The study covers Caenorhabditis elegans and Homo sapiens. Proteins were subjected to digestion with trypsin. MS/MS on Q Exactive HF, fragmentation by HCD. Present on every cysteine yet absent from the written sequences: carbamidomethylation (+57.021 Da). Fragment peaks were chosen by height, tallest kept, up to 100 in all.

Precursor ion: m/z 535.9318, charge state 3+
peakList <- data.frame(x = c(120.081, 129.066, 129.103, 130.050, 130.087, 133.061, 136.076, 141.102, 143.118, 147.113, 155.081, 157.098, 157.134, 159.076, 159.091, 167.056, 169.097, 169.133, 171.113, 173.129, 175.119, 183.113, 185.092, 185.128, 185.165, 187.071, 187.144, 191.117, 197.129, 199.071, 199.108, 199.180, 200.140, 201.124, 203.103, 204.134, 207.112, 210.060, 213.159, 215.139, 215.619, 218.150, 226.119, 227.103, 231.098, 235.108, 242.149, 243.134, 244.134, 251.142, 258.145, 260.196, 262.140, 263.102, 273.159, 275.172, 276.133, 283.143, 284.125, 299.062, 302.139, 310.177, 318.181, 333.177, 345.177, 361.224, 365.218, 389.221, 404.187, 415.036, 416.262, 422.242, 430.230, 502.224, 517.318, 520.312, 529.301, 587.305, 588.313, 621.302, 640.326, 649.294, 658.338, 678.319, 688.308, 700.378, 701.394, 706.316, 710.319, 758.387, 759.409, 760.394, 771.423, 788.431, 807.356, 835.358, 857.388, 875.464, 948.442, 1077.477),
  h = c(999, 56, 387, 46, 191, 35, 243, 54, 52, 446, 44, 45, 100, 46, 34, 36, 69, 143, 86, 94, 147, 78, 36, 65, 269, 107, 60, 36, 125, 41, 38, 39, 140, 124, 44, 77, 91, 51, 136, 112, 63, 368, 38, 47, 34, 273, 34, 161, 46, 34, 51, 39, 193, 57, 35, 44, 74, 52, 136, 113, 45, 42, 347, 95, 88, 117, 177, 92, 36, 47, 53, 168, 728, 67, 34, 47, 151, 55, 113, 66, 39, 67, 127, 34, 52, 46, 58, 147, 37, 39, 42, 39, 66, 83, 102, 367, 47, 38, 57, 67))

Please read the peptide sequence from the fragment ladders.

Precursor m/z 535.9318 at 3+ works out to 1604.774 Da neutral mass.

The y ions, taken from the C-terminus, build up from water plus a proton (19.018):
y1 147.113: +128.095 = K
y2 262.140: +115.027 = D
y3 333.177: +71.037 = A
y4 430.230: +97.053 = P
y5 529.301: +99.071 = V
y6 658.338: +129.037 = E
y7 771.423: +113.085 = L/I
Gap from the last y ion to MH+: 834.36 = residues left unassigned

b-ion series, N-terminus onward, starting at 1.007 (a proton):
b? 502.224: +501.217 = residues left unassigned
b? 649.294: +147.070 = F
b? 706.316: +57.022 = G
b? 835.358: +129.042 = E
b? 948.442: +113.084 = L/I
b? 1077.477: +129.035 = E

Together the steps give (501.217 Da)FGELEVPADK, with each open stretch written as its mass. Read L as L or I.

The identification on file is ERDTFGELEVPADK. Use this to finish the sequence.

The gap of 501.217 is ERDT, calculated 501.218.
Its calculated mass is 1604.768 Da, and the precursor gives 1604.774.

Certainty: 99%
Annotation: 120.081 is immonium F; 129.103 is y1-H2O+; 130.087 is y1-NH3+; 147.113 is y1+; 215.619 is y4++; 262.140 is y2+; 284.125 is internal PAD; 333.177 is y3+; 430.230 is y4+; 502.224 is b4+; 529.301 is y5+; 621.302 is a5+; 640.326 is y6-H2O+; 649.294 is b5+; 658.338 is y6+; 678.319 is a6+; 688.308 is b6-H2O+; 706.316 is b6+; 771.423 is y7+; 835.358 is b7+; 948.442 is b8+; 1077.477 is b9+